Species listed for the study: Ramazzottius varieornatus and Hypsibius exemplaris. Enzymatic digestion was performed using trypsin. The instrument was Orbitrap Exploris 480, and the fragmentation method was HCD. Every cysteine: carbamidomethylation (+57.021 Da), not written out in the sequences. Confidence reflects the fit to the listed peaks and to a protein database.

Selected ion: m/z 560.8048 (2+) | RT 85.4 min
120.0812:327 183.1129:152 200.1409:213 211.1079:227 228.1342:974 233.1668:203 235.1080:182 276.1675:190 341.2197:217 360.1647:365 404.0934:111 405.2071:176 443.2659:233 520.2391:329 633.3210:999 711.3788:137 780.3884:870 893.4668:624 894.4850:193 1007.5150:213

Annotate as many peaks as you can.
120.08 = immonium F, 200.14 = a2+, 211.11 = b2-NH3+, 228.13 = b2+, 276.17 = y2+, 341.22 = b3+, 405.21 = y3+, 520.24 = y4+, 633.32 = y5+, 780.39 = y6+, 893.47 = y7+, 1007.52 = y8+

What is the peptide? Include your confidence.
LNLFIDETR
Estimated confidence: confident

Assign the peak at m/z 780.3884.
m/z 780.3884 is labelled y6+, which refers to the last 6 residues (FIDETR), charge 1+.

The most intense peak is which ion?
Ion: y5+. m/z: 633.3210. Corresponds to the last 5 residues (IDETR), charge 1+.

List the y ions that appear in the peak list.
y2, y3, y4, y5, y6, y7 and y8.